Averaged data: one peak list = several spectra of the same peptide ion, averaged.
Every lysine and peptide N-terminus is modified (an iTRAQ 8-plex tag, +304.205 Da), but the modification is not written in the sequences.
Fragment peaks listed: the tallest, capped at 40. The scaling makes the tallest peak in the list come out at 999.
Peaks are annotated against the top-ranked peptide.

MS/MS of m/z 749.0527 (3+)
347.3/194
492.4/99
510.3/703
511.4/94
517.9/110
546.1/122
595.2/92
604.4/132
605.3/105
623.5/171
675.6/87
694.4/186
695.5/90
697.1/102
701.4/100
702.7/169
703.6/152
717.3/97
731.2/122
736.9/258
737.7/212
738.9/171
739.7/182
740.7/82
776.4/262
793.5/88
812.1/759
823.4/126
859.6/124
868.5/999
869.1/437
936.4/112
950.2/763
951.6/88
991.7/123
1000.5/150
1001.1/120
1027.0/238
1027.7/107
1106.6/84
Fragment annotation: y3 +TAR = 347.3, y4 +Y = 510.3, y5 +I = 623.5, y6 +A = 694.4, y7 +E = 823.4, y8 +Q = 951.6, y12 2+ = 675.6, b8 = 1106.6, b9 2+ +T = 604.4, b12 2+ +SQE = 776.4, b13 2+ +A = 812.1, b14 2+ +I = 868.5, b15 2+ +Y = 950.2, b16 2+ +T = 1000.5, b14-H2O 2+ = 859.6, b16-H2O 2+ = 991.7, b17-H2O 2+ = 1027.0, y4 isotope = 511.4, y6 isotope = 695.5
Top hit: QMSTSGPLTSQEAIYTAR (confidence 99%)
PTMs: only the fixed ones; Formula: C88[13C]7H157N26[15N]O33S; Monoisotopic mass: 2244.1363 Da; Explained intensity: 64%; Bonds covered: 10 of 17; Source protein: Uric acid degradation bifunctional protein TTL (TTL, Q9LVM5); Species: Arabidopsis thaliana

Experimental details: Origin (species): Arabidopsis thaliana. MS2 fragmentation method: CID. MS2 resolution: low (0.5 m/z tolerance).